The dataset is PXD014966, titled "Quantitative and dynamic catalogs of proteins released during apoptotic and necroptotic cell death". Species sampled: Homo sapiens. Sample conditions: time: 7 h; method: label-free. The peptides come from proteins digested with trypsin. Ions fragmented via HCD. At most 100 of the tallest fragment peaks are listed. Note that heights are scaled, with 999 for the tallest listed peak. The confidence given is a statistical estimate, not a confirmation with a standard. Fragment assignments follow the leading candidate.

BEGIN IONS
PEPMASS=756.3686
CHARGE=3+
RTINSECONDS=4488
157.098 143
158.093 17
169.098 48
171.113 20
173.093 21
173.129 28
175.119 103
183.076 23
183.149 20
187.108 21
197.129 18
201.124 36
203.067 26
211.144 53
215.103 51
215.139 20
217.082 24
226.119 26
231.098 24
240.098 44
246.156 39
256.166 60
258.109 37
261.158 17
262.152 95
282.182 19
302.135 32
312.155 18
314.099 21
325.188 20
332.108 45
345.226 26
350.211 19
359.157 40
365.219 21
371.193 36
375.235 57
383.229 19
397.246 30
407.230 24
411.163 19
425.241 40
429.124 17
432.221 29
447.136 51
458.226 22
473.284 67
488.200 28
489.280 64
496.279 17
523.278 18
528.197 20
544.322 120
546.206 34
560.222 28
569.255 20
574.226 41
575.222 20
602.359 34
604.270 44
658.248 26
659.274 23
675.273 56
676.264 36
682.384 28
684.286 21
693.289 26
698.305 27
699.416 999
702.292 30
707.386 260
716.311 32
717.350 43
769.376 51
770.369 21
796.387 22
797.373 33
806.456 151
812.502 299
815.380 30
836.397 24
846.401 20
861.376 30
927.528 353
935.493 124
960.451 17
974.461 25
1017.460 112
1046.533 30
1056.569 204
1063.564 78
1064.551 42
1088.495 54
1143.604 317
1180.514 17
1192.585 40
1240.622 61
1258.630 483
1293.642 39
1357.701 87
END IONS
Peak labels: 175.119 y1 +R; 246.156 y2 +A; 345.226 y3 +V; 473.284 y4 +Q; 544.322 y5 +A; 707.386 y6 +Y; 806.456 y7 +V; 935.493 y8 +E; 1063.564 y9 +Q; 1293.642 y11 +TE; 258.109 b3 +EAG; 693.289 b7; 861.376 b9 +PA; 974.461 b10 +L; 158.093 y1-NH3; 1046.533 y9-NH3; 523.278 y9-H2O++; 183.076 b2-H2O; 240.098 b3-H2O; 411.163 b5-H2O; 574.226 b6-H2O; 675.273 b7-H2O; 676.264 b7-NH3; 173.093 a2; 282.182 internal PAL; 359.157 internal TEQ; 383.229 internal TPAL; 488.200 internal TEQE
Likeliest peptide: EAGGNYTPALTEQEVYAQVAR
Chance of being right: 0.99
Molecular formula: C98H151N27O35; Calculated monoisotopic mass: 2266.0866 Da; Mass error: -1.2 ppm; Intensity explained: 23%; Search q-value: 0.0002; From protein: Paired amphipathic helix protein Sin3a (SIN3A, Q96ST3); Location: 344-364; Protein's organism: Homo sapiens; Neutral mass: 2266.084 Da